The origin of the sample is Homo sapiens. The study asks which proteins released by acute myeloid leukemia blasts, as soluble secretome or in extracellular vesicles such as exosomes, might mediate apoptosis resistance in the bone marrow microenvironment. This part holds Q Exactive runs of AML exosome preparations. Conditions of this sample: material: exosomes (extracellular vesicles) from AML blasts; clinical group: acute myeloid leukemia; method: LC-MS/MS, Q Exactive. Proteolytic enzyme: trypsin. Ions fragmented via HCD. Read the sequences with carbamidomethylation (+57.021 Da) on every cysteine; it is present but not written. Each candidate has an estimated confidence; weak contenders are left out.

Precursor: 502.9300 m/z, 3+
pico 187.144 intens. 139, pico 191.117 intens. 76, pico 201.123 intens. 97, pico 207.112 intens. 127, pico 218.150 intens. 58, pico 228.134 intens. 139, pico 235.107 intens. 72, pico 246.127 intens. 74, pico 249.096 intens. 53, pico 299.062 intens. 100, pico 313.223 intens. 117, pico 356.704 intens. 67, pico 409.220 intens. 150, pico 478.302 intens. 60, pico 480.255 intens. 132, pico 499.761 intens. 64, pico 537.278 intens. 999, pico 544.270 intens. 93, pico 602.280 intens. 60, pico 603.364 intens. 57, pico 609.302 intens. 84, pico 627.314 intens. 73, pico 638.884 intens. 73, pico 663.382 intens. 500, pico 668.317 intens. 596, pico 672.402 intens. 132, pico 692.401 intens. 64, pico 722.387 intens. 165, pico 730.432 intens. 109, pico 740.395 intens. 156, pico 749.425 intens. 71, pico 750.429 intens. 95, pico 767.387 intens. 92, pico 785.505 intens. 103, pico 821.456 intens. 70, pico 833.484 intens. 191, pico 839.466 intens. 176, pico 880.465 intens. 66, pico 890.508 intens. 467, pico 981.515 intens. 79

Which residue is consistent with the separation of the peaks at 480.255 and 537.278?
The gap is 57.023, which matches glycine (G), residue mass 57.021.

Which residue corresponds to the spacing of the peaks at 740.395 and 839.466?
The distance between the peaks is 99.071, which fits the residue mass of valine (V), 99.068.

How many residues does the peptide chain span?
It has 13 residues.

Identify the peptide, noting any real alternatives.
FSYKTIVMGASFR, probability 0.99

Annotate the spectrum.
y(5) = 537.278 | y(6) = 668.317 | b(7) = 839.466 | b(6)-H2O = 722.387 | b(6) = 740.395 | y(3) = 409.220 | y(4) = 480.255 | a(2) = 207.112 | y(7) = 767.387 | b(5)-H2O = 609.302 | y(9) = 981.515 | b(5) = 627.314 | b(2) = 235.107 | b(7)-H2O = 821.456 | y(8) = 880.465